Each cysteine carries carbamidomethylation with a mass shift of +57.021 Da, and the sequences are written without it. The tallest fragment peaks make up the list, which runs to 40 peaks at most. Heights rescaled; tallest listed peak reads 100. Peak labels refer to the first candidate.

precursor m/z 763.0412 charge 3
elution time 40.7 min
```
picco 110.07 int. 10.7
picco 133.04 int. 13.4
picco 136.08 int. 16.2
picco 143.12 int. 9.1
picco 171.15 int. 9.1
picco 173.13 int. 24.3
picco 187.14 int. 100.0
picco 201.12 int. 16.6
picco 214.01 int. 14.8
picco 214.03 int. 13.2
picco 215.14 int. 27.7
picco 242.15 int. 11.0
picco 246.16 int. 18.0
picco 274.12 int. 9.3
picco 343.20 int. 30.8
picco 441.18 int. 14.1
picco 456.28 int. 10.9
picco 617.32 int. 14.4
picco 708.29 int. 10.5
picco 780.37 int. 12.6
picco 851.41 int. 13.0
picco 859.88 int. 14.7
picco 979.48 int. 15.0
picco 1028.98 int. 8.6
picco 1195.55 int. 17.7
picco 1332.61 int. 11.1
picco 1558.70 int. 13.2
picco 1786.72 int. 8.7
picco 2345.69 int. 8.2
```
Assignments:
- 246.16: y2 +AR
- 617.32: y5 +LEE
- 780.37: y6 +Y
- 851.41: y7 +A
- 979.48: y9 +GA
- 1195.55: y11 +SE
- 1332.61: y12 +H
- 1558.70: y14 +PE
- 859.88: y15^2 +C
- 215.14: b2 +TL
- 343.20: b3 +Q
- 456.28: b4 +L
- 187.14: a2
- 242.15: int(LQ)
- 110.07: imm(H)
- 133.04: imm(C(cam))
- 136.08: imm(Y)
Possible peptides: {"TLQLLCPEHSEGAAYLEEAR": "almost certain"}
Formula: C98H155N27O34S
Theoretical neutral mass: 2286.0950 Da
Mass error: +2.9 ppm
Matched intensity: 71%
Protein match: Histone-lysine N-methyltransferase 2D (KMT2D, O14686)

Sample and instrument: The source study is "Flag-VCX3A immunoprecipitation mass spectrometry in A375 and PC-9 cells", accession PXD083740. Sample source (organism): Homo sapiens. Conditions of this sample: material: nuclear extract; genotype: doxycycline-inducible 3xFlag-VCX3A; extract: anti-Flag immunoprecipitate. Enzyme used for proteolysis: trypsin. The instrument in this experiment was Q Exactive HF; ions were fragmented by HCD.